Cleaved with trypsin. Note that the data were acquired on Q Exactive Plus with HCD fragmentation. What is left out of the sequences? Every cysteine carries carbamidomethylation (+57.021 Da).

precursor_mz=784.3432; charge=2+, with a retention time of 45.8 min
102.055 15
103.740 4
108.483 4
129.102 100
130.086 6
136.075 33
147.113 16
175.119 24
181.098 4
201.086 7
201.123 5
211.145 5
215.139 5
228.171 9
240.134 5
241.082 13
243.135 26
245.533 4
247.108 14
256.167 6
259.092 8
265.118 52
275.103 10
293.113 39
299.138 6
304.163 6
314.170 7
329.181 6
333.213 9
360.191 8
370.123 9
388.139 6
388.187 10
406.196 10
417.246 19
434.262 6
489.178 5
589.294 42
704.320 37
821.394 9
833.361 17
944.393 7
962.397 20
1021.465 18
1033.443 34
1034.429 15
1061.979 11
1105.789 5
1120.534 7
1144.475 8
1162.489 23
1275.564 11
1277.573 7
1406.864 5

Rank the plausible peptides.
EYLEAEEN[Deamidated]GDLER
Posterior probability: 0.99
Also possible: nothing close

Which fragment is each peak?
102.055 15 a1+
103.740 4 unassigned
108.483 4 unassigned
129.102 100 unassigned
130.086 6 unassigned
136.075 33 imm Y
147.113 16 unassigned
175.119 24 y1+
181.098 4 unassigned
201.086 7 EA internal
201.123 5 unassigned
211.145 5 unassigned
215.139 5 LE-CO internal
228.171 9 unassigned
240.134 5 unassigned
241.082 13 EE-H2O internal
243.135 26 LE internal
245.533 4 unassigned
247.108 14 unassigned
256.167 6 unassigned
259.092 8 EE internal
265.118 52 a2+
275.103 10 b2-H2O+
293.113 39 b2+
299.138 6 unassigned
304.163 6 y2+
314.170 7 LEA internal
329.181 6 unassigned
333.213 9 unassigned
360.191 8 unassigned
370.123 9 unassigned
388.139 6 unassigned
388.187 10 b3-H2O+
406.196 10 b3+
417.246 19 y3+
434.262 6 unassigned
489.178 5 unassigned
589.294 42 y5+
704.320 37 y6+
821.394 9 unassigned
833.361 17 y7+
944.393 7 y8-H2O+
962.397 20 y8+
1021.465 18 unassigned
1033.443 34 y9+
1034.429 15 unassigned
1061.979 11 unassigned
1105.789 5 unassigned
1120.534 7 unassigned
1144.475 8 y10-H2O+
1162.489 23 y10+
1275.564 11 y11+
1277.573 7 unassigned
1406.864 5 unassigned